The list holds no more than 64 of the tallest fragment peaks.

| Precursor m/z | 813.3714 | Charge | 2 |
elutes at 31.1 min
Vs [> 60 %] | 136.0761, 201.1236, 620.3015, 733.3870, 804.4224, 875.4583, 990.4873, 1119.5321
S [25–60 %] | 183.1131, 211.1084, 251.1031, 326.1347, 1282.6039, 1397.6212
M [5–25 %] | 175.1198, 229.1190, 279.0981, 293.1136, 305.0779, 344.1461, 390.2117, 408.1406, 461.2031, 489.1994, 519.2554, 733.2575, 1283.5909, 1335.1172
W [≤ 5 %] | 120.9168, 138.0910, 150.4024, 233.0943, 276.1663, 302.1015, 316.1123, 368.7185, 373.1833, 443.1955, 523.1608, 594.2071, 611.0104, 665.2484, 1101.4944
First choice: EVDYEDAALTENTR (prob. 99%)
Modified residues: none
Molecular formula: C67H104N18O29
Precursor error: +4.0 ppm
Intensity explained: 87%
Backbone bonds with an ion: 12 of 13
Taxon: Sordaria macrospora
Observed mass: 1624.728 Da
Peaks accounted for: y1 +R = 175.1198 | y2 +T = 276.1663 | y3 +N = 390.2117 | y4 +E = 519.2554 | y5 +T = 620.3015 | y6 +L = 733.3870 | y7 +A = 804.4224 | y8 +A = 875.4583 | y9 +D = 990.4873 | y10 +E = 1119.5321 | y11 +Y = 1282.6039 | y12 +D = 1397.6212 | b2 +EV = 229.1190 | b3 +D = 344.1461 | y3-NH3 = 373.1833 | b2-H2O = 211.1084 | b3-H2O = 326.1347 | b4-H2O = 489.1994 | a2 = 201.1236 | int. DY-CO = 251.1031 | int. DY = 279.0981 | int. YE = 293.1136 | int. EDA = 316.1123 | int. DYE = 408.1406 | Imm-Y = 136.0761

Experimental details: This sample is of Sordaria macrospora origin. Digest: trypsin. Fragmentation was carried out by HCD, with Q Exactive HF as the instrument.